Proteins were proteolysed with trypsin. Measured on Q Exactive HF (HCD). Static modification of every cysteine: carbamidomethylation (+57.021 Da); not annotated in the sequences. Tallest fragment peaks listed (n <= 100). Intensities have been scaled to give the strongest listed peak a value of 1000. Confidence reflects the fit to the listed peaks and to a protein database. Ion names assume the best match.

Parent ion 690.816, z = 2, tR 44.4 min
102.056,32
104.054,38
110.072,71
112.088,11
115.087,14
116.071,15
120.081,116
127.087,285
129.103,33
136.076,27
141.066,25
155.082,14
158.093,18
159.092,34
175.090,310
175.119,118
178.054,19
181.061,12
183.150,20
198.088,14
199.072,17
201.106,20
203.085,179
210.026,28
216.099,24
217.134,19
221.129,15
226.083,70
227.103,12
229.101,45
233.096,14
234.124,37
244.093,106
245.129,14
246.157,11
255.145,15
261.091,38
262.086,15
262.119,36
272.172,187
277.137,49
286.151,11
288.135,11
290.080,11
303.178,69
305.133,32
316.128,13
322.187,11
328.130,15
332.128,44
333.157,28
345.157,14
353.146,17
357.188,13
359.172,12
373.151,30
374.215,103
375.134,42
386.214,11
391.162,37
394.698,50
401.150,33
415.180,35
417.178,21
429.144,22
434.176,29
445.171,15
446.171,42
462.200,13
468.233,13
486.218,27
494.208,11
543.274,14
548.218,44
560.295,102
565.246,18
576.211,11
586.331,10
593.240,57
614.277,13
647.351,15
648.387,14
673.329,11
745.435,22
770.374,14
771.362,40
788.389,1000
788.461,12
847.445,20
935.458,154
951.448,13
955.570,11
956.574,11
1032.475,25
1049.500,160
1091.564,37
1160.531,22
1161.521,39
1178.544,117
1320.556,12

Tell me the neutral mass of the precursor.
First m/z − 1.00728, then × 2: 1379.617 Da.

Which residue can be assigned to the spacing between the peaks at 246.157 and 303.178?
Here the gap is 57.021, a match for glycine (G) with its residue mass of 57.021.

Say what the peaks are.
788.389  y7
175.090  a2
203.085  b2
1049.500  y9
935.458  y8
175.119  y1
1178.544  y10
120.081  imm(F)
244.093  int. EN
374.215  y4
560.295  y5
226.083  int. EN-H2O
303.178  y3
593.240  b5
394.698  y7^2+
229.101  int. PM
332.128  b3
446.171  b4
375.134  int. MEN
771.362  y7-NH3
1161.521  y10-NH3
104.054  imm(M)
261.091  int. ME
391.162  int. ENF
234.124  int. NF-CO
262.119  int. NF
415.180  int. PMW
159.092  imm(W)
102.056  imm(E)
373.151  int. ENF-H2O
486.218  int. PMWA
1032.475  y9-NH3
216.099  int. EN-CO
429.144  b4-NH3
1160.531  y10-H2O
201.106  int. PM-CO
217.134  int. FP-CO
565.246  a5
158.093  y1-NH3
245.129  int. FP
543.274  y5-NH3
233.096  int. ME-CO
357.188  y4-NH3
614.277  int. PMWAGA
468.233  y8^2+
359.172  int. NFP
246.157  y2
112.088  imm(R-NH3)
286.151  y3-NH3
576.211  b5-NH3

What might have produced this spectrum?
AMENFPMWAGAR, secure

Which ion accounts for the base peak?
That's y7 at m/z 788.389, in other words the last 7 residues (PMWAGAR), charge 1+.